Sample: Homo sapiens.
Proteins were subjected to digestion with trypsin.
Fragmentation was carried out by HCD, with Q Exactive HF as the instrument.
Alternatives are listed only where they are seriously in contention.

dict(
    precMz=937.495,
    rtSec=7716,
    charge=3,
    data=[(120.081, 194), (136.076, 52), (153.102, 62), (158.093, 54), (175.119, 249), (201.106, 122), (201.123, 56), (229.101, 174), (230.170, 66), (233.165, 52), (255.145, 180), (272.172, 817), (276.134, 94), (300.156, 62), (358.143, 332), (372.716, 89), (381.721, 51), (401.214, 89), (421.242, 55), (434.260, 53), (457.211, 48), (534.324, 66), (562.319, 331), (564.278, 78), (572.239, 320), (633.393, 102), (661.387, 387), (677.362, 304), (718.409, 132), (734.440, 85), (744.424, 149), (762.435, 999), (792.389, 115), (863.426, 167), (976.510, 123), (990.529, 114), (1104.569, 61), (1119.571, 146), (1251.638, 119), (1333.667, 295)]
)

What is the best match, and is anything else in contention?
[TMT6plex]-FGQVTPMEVDILFQLADLYEPR [very strong, 99%]

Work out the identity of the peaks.
175.119 y1
272.172 y2
401.214 y3
564.278 y4
677.362 y5
792.389 y6
863.426 y7
976.510 y8
1104.569 y9
1251.638 y10
434.260 b2
562.319 b3
661.387 b4
762.435 b5
990.529 b7
1119.571 b8
1333.667 b10
158.093 y1-NH3
255.145 y2-NH3
744.424 b5-H2O
534.324 a3
633.393 a4
734.440 a5
201.106 internal PM-CO
201.123 internal VT
229.101 internal PM
276.134 internal FQ
300.156 internal LAD
358.143 internal PME
457.211 internal PMEV
572.239 internal PMEVD
120.081 immonium F
136.076 immonium Y
230.170 tag ion

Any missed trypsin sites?
Missed sites: 0.